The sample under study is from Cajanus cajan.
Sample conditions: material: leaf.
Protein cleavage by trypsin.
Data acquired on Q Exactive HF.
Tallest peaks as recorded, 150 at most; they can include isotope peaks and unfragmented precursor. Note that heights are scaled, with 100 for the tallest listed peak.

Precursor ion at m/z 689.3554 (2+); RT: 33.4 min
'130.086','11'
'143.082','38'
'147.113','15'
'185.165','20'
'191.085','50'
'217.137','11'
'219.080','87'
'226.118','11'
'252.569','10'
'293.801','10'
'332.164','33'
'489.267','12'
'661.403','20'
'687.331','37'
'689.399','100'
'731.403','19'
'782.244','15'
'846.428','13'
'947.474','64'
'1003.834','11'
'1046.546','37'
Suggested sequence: SMIVTDNKEVNK
Match confidence: 0.99
Other contenders: none
PTMs: none | Molecular formula: C57H100N16O21S | Theoretical neutral mass: 1376.6970 Da | Mass error: -0.5 ppm | Explained intensity: 55% | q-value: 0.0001 | Taxon: Cajanus cajan | Measured neutral mass: 1376.696 Da | Order not shown by the fragments: S1-M2, N7-K8, E9-N11
Labelled peaks: y1-NH3 = 130.09 | y1 = 147.11 | a2 = 191.09 | b2 = 219.08 | b3 = 332.16 | y4 = 489.27 | y6 = 731.40 | y7 = 846.43 | y8 = 947.47 | y9 = 1046.55